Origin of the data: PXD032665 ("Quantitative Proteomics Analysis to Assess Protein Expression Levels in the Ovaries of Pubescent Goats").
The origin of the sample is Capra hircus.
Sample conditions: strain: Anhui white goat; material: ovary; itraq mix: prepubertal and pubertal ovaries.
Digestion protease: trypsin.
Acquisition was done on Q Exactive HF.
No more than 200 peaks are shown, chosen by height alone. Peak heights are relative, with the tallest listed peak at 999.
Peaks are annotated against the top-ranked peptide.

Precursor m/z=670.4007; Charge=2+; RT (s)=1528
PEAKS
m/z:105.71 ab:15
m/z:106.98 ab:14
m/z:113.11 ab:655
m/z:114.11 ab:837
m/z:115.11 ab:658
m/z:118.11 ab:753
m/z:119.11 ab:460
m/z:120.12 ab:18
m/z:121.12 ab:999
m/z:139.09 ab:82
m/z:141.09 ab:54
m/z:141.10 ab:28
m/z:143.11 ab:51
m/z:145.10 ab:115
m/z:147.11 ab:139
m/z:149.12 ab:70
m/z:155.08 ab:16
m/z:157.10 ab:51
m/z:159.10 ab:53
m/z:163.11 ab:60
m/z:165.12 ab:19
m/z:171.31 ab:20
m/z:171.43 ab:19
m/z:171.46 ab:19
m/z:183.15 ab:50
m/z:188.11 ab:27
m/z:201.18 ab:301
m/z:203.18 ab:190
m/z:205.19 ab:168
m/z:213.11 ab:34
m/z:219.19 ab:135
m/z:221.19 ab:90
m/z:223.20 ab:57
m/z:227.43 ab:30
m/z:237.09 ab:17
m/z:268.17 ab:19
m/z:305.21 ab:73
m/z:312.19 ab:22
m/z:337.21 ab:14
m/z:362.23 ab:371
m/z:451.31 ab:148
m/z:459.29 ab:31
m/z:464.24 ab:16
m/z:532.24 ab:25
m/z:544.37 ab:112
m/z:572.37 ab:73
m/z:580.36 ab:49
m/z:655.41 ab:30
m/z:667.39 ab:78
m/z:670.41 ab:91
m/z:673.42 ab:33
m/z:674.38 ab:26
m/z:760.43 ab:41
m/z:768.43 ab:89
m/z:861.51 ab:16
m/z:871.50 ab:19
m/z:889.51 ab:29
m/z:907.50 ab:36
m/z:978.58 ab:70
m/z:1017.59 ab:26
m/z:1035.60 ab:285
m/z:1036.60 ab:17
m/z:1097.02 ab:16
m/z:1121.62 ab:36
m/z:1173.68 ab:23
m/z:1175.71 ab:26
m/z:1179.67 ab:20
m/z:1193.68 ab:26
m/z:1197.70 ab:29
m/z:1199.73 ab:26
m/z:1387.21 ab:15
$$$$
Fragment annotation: 113.11 is reporter | 114.11 is reporter | 115.11 is reporter | 118.11 is reporter | 119.11 is reporter | 120.12 is reporter | 121.12 is reporter | 305.21 is whole tag | 362.23 is b1 | 451.31 is y1 | 459.29 is b2 | 544.37 is a3 | 572.37 is b3 | 580.36 is y2 | 655.41 is b4-H2O | 667.39 is y3 | 670.41 is p++ | 673.42 is b4 | 760.43 is b5 | 768.43 is y4 | 871.50 is b6-H2O | 889.51 is b6 | 978.58 is y6
Top candidate: (+304.21)-GPITSEK(+304.21)
Est. probability: 0.99
Mods: an iTRAQ 8-plex tag on the N-terminus and an iTRAQ 8-plex tag on K7
Formula: C45[13C]14H102N14[15N]2O18
Calculated monoisotopic mass: 1338.7968 Da
Share of listed intensity explained: 68%
Bond coverage: 6 of 6
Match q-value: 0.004
Measured neutral mass: 1338.787 Da
Stretches of unproven order: none